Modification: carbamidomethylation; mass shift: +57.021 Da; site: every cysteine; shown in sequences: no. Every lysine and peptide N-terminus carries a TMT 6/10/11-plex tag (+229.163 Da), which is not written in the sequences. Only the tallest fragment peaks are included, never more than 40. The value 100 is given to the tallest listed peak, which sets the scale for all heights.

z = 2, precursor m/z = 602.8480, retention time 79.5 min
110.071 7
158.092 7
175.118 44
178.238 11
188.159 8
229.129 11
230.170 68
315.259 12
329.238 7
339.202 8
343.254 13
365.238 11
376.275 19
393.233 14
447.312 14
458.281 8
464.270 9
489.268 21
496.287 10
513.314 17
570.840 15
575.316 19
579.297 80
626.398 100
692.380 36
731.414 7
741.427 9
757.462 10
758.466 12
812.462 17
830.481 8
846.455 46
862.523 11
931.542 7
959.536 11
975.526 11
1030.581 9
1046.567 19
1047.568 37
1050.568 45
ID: YADLPGIAR
Chance of being right: 0.99
Runners-up: none in contention
Modifications: only the fixed ones
Matched intensity: 62%
Cleavages seen: 7 of 8
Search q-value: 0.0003
Species: Felis catus
Observed mass: 1203.681 Da
Order taken from the database: P5-G6
Peak identities:
158.092	y1-NH3
175.118	y1
229.129	y2-NH3
230.170	cleaved tag
339.202	internal PGIA
365.238	a1
393.233	b1
464.270	b2
496.287	y5-NH3
513.314	y5
579.297	b3
626.398	y6
692.380	b4
741.427	y7
812.462	y8
846.455	b6
931.542	a7
959.536	b7
1030.581	b8

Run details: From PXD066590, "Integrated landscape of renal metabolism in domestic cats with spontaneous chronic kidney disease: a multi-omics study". Organism of origin: Felis catus. Conditions of this sample: material: kidney cortex. Proteolytic enzyme: trypsin. Data were collected on Orbitrap Fusion Lumos.